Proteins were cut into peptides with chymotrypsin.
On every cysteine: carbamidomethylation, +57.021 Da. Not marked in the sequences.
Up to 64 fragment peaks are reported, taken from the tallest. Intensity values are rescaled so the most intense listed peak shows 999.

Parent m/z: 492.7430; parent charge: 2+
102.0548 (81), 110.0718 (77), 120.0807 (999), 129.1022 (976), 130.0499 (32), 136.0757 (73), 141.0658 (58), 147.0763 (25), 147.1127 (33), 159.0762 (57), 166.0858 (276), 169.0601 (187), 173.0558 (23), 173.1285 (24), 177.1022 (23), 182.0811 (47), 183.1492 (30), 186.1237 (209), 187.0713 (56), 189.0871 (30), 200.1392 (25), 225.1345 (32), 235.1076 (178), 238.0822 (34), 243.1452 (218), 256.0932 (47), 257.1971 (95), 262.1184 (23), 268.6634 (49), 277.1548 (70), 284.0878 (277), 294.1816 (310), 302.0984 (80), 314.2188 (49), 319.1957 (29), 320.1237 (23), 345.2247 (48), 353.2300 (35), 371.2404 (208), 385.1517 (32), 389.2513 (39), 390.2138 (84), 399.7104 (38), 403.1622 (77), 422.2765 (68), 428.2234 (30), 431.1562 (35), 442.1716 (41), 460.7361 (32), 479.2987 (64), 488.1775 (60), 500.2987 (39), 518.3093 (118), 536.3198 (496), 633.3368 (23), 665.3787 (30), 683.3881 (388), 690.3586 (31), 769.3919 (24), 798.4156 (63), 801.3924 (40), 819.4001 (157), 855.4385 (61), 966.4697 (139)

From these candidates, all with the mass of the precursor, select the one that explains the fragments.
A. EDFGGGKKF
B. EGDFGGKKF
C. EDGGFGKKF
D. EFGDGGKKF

Result: B, EGDFGGKKF.

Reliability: confident, 99%
Identified fragments:
Imm-F 120.0807
y5 536.3198
y6 683.3881
y2 294.1816
b3-H2O 284.0878
y1 166.0858
GGK internal 243.1452
GK internal 186.1237
GGKK internal 371.2404
b2-H2O 169.0601
b8 819.4001
KK internal 257.1971
FGGK internal 390.2138
a1 102.0548
b3 302.0984
y2-NH3 277.1548
y3 422.2765
y4 479.2987
y7 798.4156
y8 855.4385
b5-H2O 488.1775
a2 159.0762
b2 187.0713
y5++ 268.6634
GKK internal 314.2188
b8-H2O 801.3924
y7++ 399.7104
b4-H2O 431.1562
y8++ 428.2234
GD internal 173.0558
FGG internal 262.1184
GDF internal 320.1237